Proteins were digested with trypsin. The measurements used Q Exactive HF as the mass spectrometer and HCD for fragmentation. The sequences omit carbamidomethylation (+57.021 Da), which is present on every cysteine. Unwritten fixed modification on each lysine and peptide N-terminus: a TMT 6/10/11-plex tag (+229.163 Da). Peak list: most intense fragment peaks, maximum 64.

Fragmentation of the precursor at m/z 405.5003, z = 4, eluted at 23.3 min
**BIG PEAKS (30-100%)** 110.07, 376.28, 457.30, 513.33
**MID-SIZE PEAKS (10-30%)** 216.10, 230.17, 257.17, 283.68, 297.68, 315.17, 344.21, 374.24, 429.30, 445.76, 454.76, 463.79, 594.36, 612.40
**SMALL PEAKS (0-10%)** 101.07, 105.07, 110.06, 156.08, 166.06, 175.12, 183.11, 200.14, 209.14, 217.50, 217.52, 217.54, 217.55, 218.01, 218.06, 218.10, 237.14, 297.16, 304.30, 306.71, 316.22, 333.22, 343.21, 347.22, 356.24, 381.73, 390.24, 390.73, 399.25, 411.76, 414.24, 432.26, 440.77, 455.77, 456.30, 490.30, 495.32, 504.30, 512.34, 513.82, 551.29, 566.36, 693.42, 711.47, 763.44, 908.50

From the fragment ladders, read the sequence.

The neutral mass is 1617.972 Da for the 4+ precursor at m/z 405.5003.

y ions, from the C-terminus, starting at water plus a proton (19.018):
y1 376.28: +357.26 = K(+229.16)
y2 513.33: +137.05 = H
y3 612.40: +99.07 = V
y4 711.47: +99.07 = V
Difference between MH+ and the last y ion: 907.51 = residues left unassigned

b series, read from the N-terminus, beginning at a proton (1.007):
b1 344.21: +343.20 = N with the terminal +229.16
b2 457.30: +113.09 = L/I
b3 594.36: +137.06 = H
b4 693.42: +99.06 = V

From b 693.42, y 711.47 and the neutral mass: 215.10 = a gap that could be N + T, or Q + S

Partial sequence: NLHV(215.10 Da)VVHK. Any L could be I.

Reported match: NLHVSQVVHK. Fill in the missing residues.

SQ accounts for the 215.10 gap (calc. 215.091).
Calculated mass 1617.972 Da; observed 1617.972 Da.

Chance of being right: 99%
Peak annotations: 110.07 (immonium H); 513.33 (y2); 457.30 (b2); 376.28 (y1); 344.21 (b1); 257.17 (y2++); 297.68 (b3++); 454.76 (b6++); 230.17 (cleaved tag); 445.76 (b6-H2O++); 594.36 (b3); 216.10 (SQ internal); 612.40 (y3); 429.30 (a2); 315.17 (VSQ internal); 463.79 (y6++); 347.22 (b4++); 390.73 (b5++); 101.07 (immonium Q); 381.73 (b5-H2O++); 504.30 (b7++); 711.47 (y4); 414.24 (VSQV internal); 306.71 (y3++); 297.16 (VSQ-H2O internal); 209.14 (HV-CO internal); 566.36 (a3); 237.14 (HV internal); 316.22 (a1); 495.32 (y2-H2O); 693.42 (b4); 356.24 (y4++); 411.76 (y5-NH3++); 763.44 (b5-NH3)